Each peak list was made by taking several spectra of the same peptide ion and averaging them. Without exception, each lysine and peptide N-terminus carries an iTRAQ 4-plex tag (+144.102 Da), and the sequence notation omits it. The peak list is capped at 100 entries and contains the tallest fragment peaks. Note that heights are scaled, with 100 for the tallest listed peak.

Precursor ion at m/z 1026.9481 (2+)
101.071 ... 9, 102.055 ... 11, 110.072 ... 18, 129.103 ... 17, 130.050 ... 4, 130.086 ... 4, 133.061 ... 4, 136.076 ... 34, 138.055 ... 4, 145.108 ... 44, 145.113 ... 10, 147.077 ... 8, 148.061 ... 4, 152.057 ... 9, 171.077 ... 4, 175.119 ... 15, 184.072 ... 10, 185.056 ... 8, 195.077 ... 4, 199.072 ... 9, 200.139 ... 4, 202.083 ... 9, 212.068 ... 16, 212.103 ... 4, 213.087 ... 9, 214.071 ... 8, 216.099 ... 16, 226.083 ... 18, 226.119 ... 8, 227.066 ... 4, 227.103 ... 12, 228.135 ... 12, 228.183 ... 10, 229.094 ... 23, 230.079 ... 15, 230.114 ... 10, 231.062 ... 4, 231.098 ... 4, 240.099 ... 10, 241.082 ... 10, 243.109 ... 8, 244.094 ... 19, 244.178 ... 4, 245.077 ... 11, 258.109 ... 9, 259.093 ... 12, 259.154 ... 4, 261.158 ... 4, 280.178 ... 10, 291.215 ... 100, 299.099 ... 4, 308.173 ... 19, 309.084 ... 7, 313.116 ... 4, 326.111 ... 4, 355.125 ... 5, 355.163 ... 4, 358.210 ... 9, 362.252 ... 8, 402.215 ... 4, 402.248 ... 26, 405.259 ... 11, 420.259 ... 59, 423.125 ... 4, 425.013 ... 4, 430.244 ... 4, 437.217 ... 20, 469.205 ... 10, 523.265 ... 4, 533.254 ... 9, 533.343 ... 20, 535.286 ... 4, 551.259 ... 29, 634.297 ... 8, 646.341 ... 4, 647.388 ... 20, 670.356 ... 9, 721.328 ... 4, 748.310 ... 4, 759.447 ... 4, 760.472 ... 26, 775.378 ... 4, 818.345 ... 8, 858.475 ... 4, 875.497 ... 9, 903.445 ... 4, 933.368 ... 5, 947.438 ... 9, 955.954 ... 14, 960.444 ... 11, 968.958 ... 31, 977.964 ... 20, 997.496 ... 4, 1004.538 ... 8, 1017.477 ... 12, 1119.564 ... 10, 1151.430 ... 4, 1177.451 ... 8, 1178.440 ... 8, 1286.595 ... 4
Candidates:
- YENTS[Phospho]DDEDINIEK [0.55]
- YENT[Phospho]SDDEDINIEK [0.45]
What each peak is (best match):
291.215: y1
420.259: y2
145.108: cleaved tag
136.076: immonium Y
551.259: b3
760.472: y5
402.248: y2-H2O
977.964: precursor-H3PO4++
647.388: y4
437.217: b2
533.343: y3
308.173: b1
102.055: immonium E
1119.564: y8
280.178: a1
533.254: b3-H2O
875.497: y6
634.297: b4-H2O
1004.538: y7
523.265: a3
858.475: y6-NH3
721.328: b5-H3PO4

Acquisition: Sample origin: Plasmodium falciparum. Fragmentation by HCD.